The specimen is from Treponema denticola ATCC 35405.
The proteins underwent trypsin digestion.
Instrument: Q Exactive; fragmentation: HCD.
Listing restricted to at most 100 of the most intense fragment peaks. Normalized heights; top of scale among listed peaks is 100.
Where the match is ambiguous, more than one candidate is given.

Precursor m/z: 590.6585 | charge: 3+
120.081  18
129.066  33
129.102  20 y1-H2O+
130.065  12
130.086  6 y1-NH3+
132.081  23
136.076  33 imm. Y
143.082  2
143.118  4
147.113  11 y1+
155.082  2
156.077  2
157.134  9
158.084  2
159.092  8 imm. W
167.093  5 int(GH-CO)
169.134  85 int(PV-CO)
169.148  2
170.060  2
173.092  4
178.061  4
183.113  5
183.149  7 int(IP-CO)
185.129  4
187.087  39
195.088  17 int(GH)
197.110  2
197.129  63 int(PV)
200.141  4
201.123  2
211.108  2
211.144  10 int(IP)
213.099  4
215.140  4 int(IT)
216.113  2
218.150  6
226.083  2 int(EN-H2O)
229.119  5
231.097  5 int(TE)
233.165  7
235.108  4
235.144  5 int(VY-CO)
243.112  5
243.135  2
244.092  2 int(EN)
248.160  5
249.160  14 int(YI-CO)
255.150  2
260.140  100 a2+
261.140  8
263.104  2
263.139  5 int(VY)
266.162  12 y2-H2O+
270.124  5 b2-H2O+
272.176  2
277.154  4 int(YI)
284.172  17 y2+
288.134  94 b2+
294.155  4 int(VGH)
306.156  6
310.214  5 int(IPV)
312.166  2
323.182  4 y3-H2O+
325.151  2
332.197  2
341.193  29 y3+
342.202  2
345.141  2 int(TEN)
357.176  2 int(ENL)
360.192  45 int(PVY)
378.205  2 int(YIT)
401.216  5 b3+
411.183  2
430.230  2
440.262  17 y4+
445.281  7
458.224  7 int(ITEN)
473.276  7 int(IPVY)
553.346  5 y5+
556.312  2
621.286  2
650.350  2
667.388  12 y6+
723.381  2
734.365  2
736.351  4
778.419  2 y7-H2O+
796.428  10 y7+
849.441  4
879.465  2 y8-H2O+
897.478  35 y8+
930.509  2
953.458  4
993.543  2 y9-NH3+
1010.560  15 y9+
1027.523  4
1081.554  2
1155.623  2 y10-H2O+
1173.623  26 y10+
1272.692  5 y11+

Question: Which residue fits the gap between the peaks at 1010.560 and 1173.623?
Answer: Gap: 163.063 | Match: tyrosine (Y) | Residue mass: 163.063

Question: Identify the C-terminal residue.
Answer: The residue is lysine (K).

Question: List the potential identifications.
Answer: TWIPVYITENLVGHK [99%]
Probable second peptide in the scan: ALFLLDMETK, 2+, precursor 590.82. Ions: b2+ 185.129, y2+ 248.160, b3+ 332.197, b4+ 445.281, y6+ 736.351, y7+ 849.441